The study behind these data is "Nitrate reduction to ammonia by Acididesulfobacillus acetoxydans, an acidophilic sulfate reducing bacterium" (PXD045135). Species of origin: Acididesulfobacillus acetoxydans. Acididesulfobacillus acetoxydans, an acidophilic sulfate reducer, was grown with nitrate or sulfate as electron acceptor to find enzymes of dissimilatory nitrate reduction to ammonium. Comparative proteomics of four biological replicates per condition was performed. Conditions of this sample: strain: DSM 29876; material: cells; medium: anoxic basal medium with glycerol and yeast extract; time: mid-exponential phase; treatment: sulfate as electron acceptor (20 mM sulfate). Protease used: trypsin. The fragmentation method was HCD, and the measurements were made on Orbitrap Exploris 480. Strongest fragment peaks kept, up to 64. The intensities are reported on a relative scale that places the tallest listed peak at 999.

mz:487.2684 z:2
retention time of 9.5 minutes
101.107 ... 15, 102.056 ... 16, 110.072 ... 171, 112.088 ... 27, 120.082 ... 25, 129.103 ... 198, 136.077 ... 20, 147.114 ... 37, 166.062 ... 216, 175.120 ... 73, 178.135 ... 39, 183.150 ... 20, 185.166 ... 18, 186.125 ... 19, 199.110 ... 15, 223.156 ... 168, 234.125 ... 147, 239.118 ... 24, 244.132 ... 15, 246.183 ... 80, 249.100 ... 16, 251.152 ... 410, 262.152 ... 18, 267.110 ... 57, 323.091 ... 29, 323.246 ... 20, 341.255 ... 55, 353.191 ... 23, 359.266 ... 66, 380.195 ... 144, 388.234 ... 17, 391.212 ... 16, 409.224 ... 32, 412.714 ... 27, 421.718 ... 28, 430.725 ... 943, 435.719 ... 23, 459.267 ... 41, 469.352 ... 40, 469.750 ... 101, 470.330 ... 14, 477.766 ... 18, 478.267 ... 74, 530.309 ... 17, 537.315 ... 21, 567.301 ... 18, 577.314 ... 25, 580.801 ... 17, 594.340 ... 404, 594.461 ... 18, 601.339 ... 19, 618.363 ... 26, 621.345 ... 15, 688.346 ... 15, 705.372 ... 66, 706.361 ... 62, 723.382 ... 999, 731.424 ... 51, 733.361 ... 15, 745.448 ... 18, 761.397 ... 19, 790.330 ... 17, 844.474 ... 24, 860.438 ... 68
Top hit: LHEGKFSR
Confidence in the match: 0.99
Mods: none
Elemental formula: C43H68N14O12
Calculated monoisotopic mass: 972.5141 Da
Mass error: +8.3 ppm
Intensity explained: 71%
Cleavages seen: 7 of 7
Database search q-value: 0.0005
Taxon: Acididesulfobacillus acetoxydans
Specificity: one end was not made by the enzyme
Order not fixed by the main ion series: none
Annotated peaks:
101.107 ... 15 imm(K), 102.056 ... 16 imm(E), 110.072 ... 171 imm(H), 112.088 ... 27 imm(R-NH3), 120.082 ... 25 imm(F), 129.103 ... 198 unknown, 136.077 ... 20 unknown, 147.114 ... 37 unknown, 166.062 ... 216 unknown, 175.120 ... 73 y1, 178.135 ... 39 unknown, 183.150 ... 20 unknown, 185.166 ... 18 unknown, 186.125 ... 19 internal-GK, 199.110 ... 15 unknown, 223.156 ... 168 a2, 234.125 ... 147 unknown, 239.118 ... 24 unknown, 244.132 ... 15 unknown, 246.183 ... 80 unknown, 249.100 ... 16 internal-HE-H2O, 251.152 ... 410 b2, 262.152 ... 18 y2, 267.110 ... 57 internal-HE, 323.091 ... 29 unknown, 323.246 ... 20 unknown, 341.255 ... 55 unknown, 353.191 ... 23 y6-H2O 2+, 359.266 ... 66 unknown, 380.195 ... 144 b3, 388.234 ... 17 unknown, 391.212 ... 16 y3-H2O, 409.224 ... 32 y3, 412.714 ... 27 unknown, 421.718 ... 28 y7-H2O 2+, 430.725 ... 943 y7 2+, 435.719 ... 23 unknown, 459.267 ... 41 unknown, 469.352 ... 40 unknown, 469.750 ... 101 unknown, 470.330 ... 14 unknown, 477.766 ... 18 unknown, 478.267 ... 74 parent-H2O 2+, 530.309 ... 17 unknown, 537.315 ... 21 y4, 567.301 ... 18 unknown, 577.314 ... 25 y5-NH3, 580.801 ... 17 unknown, 594.340 ... 404 y5, 594.461 ... 18 unknown, 601.339 ... 19 unknown, 618.363 ... 26 unknown, 621.345 ... 15 unknown, 688.346 ... 15 unknown, 705.372 ... 66 y6-H2O, 706.361 ... 62 y6-NH3, 723.382 ... 999 y6, 731.424 ... 51 unknown, 733.361 ... 15 unknown, 745.448 ... 18 unknown, 761.397 ... 19 unknown, 790.330 ... 17 unknown, 844.474 ... 24 unknown, 860.438 ... 68 y7